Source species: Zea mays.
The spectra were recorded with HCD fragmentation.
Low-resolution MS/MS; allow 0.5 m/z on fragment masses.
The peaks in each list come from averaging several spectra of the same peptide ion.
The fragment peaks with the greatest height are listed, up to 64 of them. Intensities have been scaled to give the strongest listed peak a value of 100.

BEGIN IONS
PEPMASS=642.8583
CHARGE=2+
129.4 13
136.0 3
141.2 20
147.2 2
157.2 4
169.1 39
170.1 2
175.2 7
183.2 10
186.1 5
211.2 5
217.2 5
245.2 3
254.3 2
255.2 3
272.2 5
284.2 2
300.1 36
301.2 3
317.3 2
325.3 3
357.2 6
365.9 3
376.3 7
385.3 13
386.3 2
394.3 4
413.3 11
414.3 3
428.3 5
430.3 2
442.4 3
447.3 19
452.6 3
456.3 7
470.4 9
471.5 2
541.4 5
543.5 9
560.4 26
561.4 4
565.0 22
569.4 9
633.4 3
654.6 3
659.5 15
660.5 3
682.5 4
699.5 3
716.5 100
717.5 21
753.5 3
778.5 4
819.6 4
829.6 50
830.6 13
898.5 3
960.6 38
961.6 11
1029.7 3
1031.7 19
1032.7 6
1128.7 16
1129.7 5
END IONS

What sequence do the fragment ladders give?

The precursor is at m/z 642.8583, its charge is 2+, and its neutral mass is 1283.702 Da.

y series | from C-terminus | start H2O + H+ (19.018):
y1 175.2: +156.2 = R
y3 376.3: +201.1 = perhaps N + S (order unknown)
y4 447.3: +71.0 = A
y5 560.4: +113.1 = L/I
y6 659.5: +99.1 = V
y7 716.5: +57.0 = G
y8 829.6: +113.1 = L/I
y9 960.6: +131.0 = M
y10 1031.7: +71.1 = A
y11 1128.7: +97.0 = P
MH+ - last y ion: 156.0 = perhaps R, or G + V (order unknown)

b ladder from the N-terminus, baseline proton = 1.007:
b? 254.3: +253.3 = perhaps P + R (order unknown)
b? 325.3: +71.0 = A
b? 456.3: +131.0 = M
b? 569.4: +113.1 = L/I

What the steps support is {156.0}PAMLGVLA{201.1}R; they leave the rest open. Mass does not tell L from I, so L stands for either.

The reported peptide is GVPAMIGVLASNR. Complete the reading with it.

GV weighs 156.090, for the gap of 156.0.
SN weighs 201.075, for the gap of 201.1.
Its calculated mass is 1283.702 Da, and the precursor gives 1283.702.

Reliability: confident, 99%
Fragment matches:
175.2	y1
376.3	y3
447.3	y4
560.4	y5
659.5	y6
716.5	y7
829.6	y8
960.6	y9
1031.7	y10
1128.7	y11
565.0	y11^2
254.3	b3
325.3	b4
456.3	b5
569.4	b6
272.2	y2-17
430.3	y4-17
543.5	y5-17
699.5	y7-17
428.3	a5
541.4	a6
561.4	y5 iso1
660.5	y6 iso1
717.5	y7 iso1
830.6	y8 iso1
961.6	y9 iso1
1032.7	y10 iso1
1129.7	y11 iso1